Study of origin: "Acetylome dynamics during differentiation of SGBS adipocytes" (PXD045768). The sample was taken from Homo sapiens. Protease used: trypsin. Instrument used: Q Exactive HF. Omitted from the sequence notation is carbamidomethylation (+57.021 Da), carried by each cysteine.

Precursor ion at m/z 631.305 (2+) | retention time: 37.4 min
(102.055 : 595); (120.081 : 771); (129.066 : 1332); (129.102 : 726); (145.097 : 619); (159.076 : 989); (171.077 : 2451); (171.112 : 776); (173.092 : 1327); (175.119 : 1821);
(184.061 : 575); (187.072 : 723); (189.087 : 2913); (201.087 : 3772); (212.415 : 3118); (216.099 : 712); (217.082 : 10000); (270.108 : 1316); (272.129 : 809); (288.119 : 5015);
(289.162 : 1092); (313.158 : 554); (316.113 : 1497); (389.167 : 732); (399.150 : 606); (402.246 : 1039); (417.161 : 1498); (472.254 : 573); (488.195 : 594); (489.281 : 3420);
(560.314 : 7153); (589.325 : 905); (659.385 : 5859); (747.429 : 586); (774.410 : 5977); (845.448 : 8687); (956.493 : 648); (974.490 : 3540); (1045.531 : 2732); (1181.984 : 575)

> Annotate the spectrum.
175.119	y1
289.162	y2
402.246	y3
489.281	y4
560.314	y5
659.385	y6
774.410	y7
845.448	y8
974.490	y9
1045.531	y10
217.082	b2
288.119	b3
417.161	b4
488.195	b5
472.254	y4-NH3
270.108	b3-H2O
399.150	b4-H2O
189.087	a2
389.167	a4
159.076	internal-AS
171.112	internal-VA
173.092	internal-AE-CO
187.072	internal-DA
201.087	internal-AE
316.113	internal-DAE
102.055	immonium E

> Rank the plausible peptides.
TDAEADVASLNR, probability 99%